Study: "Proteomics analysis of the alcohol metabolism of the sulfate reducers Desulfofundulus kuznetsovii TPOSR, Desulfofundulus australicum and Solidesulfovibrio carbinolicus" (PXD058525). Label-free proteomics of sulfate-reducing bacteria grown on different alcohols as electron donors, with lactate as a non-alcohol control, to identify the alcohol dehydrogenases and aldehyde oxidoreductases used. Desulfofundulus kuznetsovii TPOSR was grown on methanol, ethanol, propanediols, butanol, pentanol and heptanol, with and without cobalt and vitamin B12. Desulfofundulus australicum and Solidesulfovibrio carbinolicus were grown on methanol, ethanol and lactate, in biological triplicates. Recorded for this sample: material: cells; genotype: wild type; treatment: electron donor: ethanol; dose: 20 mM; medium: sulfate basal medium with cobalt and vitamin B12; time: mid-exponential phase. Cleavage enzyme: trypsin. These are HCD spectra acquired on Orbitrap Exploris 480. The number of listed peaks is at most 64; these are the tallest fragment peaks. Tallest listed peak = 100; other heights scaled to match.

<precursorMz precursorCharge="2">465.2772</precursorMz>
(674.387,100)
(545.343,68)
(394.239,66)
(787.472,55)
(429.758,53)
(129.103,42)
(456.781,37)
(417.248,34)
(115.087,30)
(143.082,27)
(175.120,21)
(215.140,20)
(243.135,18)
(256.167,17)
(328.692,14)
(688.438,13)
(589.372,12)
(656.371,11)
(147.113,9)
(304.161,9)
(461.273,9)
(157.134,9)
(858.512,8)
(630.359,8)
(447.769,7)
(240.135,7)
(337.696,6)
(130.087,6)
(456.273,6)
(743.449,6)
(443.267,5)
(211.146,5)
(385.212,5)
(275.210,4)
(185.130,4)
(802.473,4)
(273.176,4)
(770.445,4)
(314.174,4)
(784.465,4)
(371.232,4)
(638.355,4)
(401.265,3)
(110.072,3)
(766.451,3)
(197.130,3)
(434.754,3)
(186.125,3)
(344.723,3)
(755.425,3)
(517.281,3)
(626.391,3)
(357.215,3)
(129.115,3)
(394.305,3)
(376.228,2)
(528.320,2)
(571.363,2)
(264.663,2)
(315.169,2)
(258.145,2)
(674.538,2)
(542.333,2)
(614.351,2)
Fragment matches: [(175.120, "y1"), (304.161, "y2"), (417.248, "y3"), (545.343, "y4"), (273.176, "y4++"), (674.387, "y5"), (337.696, "y5++"), (787.472, "y6"), (394.239, "y6++"), (858.512, "y7"), (429.758, "y7++"), (143.082, "b2"), (256.167, "b3"), (385.212, "b4"), (626.391, "b6"), (528.320, "y4-NH3"), (264.663, "y4-NH3++"), (656.371, "y5-H2O"), (328.692, "y5-H2O++"), (770.445, "y6-NH3"), (115.087, "a2"), (357.215, "a4"), (456.273, "precursor-H2O++"), (157.134, "int. AL-CO"), (185.130, "int. AL"), (215.140, "int. LE-CO"), (240.135, "int. EK-H2O"), (243.135, "int. LE"), (258.145, "int. EK"), (314.174, "int. ALE"), (371.232, "int. LEK"), (129.115, "R immonium")]
Interpretation: AALEKLER
Match probability: 99%
Other possibilities: n/a
Share of listed intensity explained: 74%; Bonds covered: 7 of 7; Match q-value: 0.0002; Protein match: ABC transporter substrate-binding protein (C3Y92_03120, A0A4P6HHN4); Position in protein: 345-352; Precursor neutral mass: 928.540 Da